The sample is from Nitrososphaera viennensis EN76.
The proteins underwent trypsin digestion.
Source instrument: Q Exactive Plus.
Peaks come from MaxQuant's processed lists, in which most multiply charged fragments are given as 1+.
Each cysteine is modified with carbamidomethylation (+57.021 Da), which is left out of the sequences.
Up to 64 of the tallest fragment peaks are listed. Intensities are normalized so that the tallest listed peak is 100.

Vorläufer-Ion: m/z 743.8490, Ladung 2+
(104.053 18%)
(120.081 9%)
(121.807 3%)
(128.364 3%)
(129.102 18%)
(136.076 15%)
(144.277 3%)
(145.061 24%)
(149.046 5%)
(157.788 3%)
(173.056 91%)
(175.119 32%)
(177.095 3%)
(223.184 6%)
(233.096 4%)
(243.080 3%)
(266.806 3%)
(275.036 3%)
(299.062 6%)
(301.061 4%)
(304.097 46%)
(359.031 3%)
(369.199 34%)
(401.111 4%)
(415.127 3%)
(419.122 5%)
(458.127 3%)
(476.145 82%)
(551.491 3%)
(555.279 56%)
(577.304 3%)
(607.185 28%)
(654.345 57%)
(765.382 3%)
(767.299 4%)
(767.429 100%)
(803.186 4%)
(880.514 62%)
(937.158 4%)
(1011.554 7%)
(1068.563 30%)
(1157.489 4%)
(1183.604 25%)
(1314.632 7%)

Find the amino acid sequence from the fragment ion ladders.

The precursor at m/z 743.8490 with charge 2+ has a neutral mass of 1485.683 Da.

Here is the y series, read from the C-terminus and starting from water plus a proton (19.018):
y1 175.119: +156.101 = R
y3 369.199: +194.080 = perhaps G + H (order unknown)
y4 555.279: +186.080 = W
y5 654.345: +99.066 = V
y6 767.429: +113.084 = L/I
y7 880.514: +113.085 = L/I
y8 1011.554: +131.040 = M
y10 1183.604: +172.050 = perhaps D + G (order unknown)
From: last y ion; to: whole peptide (MH+); difference: 303.09 = a gap, not read here

b ladder as read from the N-terminus, with a proton (1.007) as the base:
b 173.056: +172.049 = perhaps D + G (order unknown)
b 304.097: +131.041 = M
b 419.122: +115.025 = D
b 476.145: +57.023 = G
b 607.185: +131.040 = M

The steps fix [gap 172.049]MDGMLLVW[gap 194.080]R, where a mass stands for residues that they leave open. Any L could be I.

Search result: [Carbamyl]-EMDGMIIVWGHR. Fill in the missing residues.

Gap 172.049 -> [Carbamyl]-E (172.048)
Gap 194.080 -> GH (194.080)
Peptide mass: 1485.686 Da (calculated).

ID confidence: 90%
Matched peaks:
* 175.12 = y1
* 369.20 = y3
* 555.28 = y4
* 654.35 = y5
* 767.43 = y6
* 880.51 = y7
* 1011.55 = y8
* 1183.60 = y10
* 173.06 = b1
* 304.10 = b2
* 419.12 = b3
* 476.15 = b4
* 607.19 = b5
* 401.11 = b3-18
* 145.06 = a1
* 104.05 = imm(M)